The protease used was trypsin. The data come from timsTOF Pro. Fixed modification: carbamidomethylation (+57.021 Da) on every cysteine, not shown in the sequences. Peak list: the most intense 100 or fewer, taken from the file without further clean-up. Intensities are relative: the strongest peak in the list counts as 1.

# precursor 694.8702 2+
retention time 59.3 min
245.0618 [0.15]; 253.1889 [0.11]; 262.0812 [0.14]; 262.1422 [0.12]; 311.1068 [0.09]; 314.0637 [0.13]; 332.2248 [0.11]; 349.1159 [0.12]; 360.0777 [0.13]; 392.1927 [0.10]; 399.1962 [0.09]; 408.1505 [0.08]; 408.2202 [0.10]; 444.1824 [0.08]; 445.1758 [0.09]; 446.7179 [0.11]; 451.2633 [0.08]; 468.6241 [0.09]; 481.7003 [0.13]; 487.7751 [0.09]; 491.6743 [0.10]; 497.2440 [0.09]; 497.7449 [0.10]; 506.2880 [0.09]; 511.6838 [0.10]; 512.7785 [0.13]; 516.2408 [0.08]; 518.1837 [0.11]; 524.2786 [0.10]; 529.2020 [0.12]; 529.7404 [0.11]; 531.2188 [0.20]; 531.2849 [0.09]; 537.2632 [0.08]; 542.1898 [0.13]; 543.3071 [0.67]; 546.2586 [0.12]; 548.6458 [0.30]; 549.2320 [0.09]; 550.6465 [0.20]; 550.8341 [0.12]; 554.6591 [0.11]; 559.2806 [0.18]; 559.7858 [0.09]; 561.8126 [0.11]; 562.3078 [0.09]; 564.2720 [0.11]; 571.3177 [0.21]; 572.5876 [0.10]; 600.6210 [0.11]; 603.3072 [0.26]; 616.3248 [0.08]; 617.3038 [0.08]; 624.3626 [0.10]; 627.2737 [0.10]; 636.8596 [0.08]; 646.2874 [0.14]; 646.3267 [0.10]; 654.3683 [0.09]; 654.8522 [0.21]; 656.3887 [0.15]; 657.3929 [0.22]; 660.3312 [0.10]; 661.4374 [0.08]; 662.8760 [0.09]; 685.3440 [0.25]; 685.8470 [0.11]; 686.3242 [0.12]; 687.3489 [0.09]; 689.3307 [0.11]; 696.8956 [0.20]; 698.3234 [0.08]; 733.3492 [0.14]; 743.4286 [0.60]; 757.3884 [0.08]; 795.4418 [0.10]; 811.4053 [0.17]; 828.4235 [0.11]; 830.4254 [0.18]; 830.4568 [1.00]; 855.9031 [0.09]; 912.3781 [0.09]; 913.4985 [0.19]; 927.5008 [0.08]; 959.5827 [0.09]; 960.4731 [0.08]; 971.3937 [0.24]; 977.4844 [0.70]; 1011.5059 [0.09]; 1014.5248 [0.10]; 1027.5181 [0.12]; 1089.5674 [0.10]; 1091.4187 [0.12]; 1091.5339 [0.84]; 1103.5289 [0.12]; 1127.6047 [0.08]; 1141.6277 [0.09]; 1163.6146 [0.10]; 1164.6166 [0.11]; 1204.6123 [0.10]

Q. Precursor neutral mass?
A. In daltons, 1387.726, from (m/z − 1.00728) × 2.

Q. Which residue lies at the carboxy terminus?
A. The residue is lysine (K).

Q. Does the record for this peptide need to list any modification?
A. Yes, the peptide bears oxidation on M5.

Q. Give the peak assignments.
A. y2 = 262.1422; internal-NM[+15.9949]S = 349.1159; y10-H2O²⁺ = 537.2632; y5 = 543.3071; b5 = 559.2806; b6 = 646.3267; y6 = 656.3887; prec-CH4SO²⁺ = 662.8760; b7 = 733.3492; y7 = 743.4286; b8-H2O = 828.4235; y8 = 830.4568; y9-CH4SO = 913.4985; y9-NH3 = 960.4731; y9 = 977.4844; b10 = 1014.5248; y10 = 1091.5339; b11 = 1127.6047; y11 = 1204.6123

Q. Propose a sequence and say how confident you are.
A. ALINM[+15.9949]SSLPALDK
Probability correct: 99%

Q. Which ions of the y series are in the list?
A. y2, y5, y6, y7, y8, y9, y10 and y11.